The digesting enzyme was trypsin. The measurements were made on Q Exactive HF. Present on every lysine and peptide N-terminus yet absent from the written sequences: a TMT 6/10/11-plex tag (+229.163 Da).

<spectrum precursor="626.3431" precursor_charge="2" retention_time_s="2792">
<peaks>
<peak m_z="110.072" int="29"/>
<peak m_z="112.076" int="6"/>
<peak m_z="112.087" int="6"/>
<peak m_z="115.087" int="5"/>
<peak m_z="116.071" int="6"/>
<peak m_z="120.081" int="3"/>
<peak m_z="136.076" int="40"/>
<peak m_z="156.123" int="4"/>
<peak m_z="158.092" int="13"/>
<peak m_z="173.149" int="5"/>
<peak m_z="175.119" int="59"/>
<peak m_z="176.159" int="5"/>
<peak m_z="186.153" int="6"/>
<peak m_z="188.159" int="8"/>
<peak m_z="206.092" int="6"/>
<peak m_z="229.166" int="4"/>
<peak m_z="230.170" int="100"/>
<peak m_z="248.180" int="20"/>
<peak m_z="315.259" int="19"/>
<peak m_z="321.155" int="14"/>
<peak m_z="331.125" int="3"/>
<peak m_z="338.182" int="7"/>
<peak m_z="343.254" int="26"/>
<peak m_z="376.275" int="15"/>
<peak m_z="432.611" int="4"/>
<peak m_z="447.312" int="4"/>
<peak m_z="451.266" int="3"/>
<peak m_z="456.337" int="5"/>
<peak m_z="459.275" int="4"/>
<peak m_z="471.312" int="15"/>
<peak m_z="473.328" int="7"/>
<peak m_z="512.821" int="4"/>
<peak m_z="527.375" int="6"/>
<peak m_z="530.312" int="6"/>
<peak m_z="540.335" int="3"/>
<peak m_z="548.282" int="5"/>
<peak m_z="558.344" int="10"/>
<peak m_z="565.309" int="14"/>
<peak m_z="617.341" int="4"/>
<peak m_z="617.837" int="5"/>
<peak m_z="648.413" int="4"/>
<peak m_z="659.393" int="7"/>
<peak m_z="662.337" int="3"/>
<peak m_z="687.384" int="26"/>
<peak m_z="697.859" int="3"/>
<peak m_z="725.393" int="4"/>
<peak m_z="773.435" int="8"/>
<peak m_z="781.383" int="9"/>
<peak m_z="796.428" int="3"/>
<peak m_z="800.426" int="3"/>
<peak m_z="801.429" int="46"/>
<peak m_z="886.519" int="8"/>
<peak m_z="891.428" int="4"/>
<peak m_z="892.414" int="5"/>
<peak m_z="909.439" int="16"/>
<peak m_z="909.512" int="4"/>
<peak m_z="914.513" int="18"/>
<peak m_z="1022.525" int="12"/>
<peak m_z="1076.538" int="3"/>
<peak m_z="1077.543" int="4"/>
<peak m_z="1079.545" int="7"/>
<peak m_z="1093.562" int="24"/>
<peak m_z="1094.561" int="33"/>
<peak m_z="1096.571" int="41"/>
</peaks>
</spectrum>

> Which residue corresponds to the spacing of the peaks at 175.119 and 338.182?
The spacing comes out at 163.063. That corresponds to tyrosine (Y), residue mass 163.063.

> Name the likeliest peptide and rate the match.
LQSENLYR (prob. 99%)

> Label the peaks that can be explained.
230.170 -> cleaved tag | 175.119 -> y1 | 801.429 -> b5 | 136.076 -> imm Y | 343.254 -> b1 | 687.384 -> b4 | 315.259 -> a1 | 914.513 -> b6 | 909.439 -> y7 | 471.312 -> b2 | 321.155 -> y2-NH3 | 565.309 -> y4 | 158.092 -> y1-NH3 | 558.344 -> b3 | 781.383 -> y6 | 886.519 -> a6 | 773.435 -> a5 | 338.182 -> y2 | 659.393 -> a4 | 112.087 -> imm R-NH3 | 548.282 -> y4-NH3 | 617.837 -> precursor-NH3 2+ | 892.414 -> y7-NH3 | 617.341 -> precursor-H2O 2+ | 891.428 -> y7-H2O | 331.125 -> int SEN | 451.266 -> y3 | 540.335 -> b3-H2O

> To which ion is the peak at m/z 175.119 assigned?
The ion y1 gives the peak at m/z 175.119; it corresponds to the last residue (R), charge 1+.

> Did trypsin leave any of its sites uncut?
Missed sites: 0.